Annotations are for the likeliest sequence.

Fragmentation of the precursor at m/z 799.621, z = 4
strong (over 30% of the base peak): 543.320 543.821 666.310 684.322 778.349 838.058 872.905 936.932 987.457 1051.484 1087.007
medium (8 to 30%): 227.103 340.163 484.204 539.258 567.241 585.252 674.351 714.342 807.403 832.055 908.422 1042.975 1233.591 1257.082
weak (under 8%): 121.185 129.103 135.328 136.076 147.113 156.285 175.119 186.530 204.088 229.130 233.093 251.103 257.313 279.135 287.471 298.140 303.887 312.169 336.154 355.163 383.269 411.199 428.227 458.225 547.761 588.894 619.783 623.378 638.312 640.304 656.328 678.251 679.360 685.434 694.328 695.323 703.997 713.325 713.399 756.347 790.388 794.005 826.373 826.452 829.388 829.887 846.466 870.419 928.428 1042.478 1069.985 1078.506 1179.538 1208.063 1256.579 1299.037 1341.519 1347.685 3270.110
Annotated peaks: {"175.12": "y1", "870.42": "y7", "714.34": "y12^2", "829.39": "y14^2", "872.91": "y15^2", "908.42": "y16^2", "936.93": "y17^2", "987.46": "y18^2", "1051.48": "y19^2", "1087.01": "y20^2", "1179.54": "y22^2", "1208.06": "y23^2", "838.06": "y24^3", "227.10": "b2", "298.14": "b3", "355.16": "b4", "484.20": "b5", "585.25": "b6", "684.32": "b7", "1256.58": "b25^2", "928.43": "y17-NH3^2", "1042.48": "y19-H2O^2", "1042.98": "y19-NH3^2", "567.24": "b6-H2O", "666.31": "b7-H2O", "656.33": "a7", "340.16": "internal-PGGQ", "411.20": "internal-PGGQA", "539.26": "internal-PGGQAQ", "829.89": "y14^2 M+1", "1257.08": "b25^2 M+1"}
Possible sequences:
  PEAGETVPGGQAQTGASTESGRQEWSSTHPR | 0.99
PTMs: none | Formula: C131H203N43O51 | Calculated mass: 3194.4613 Da | Explained intensity: 62% | Stretches of unproven order: P1-E2, G10-Q11, T18-E19, S20-E24, S26-P30

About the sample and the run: Species: Homo sapiens. The sample: material: stimulated saliva; extract: LysC and trypsin digest; method: nano-LC C18 reversed phase, Q Exactive HF, top12 DDA HCD. Fragment ions were generated by HCD.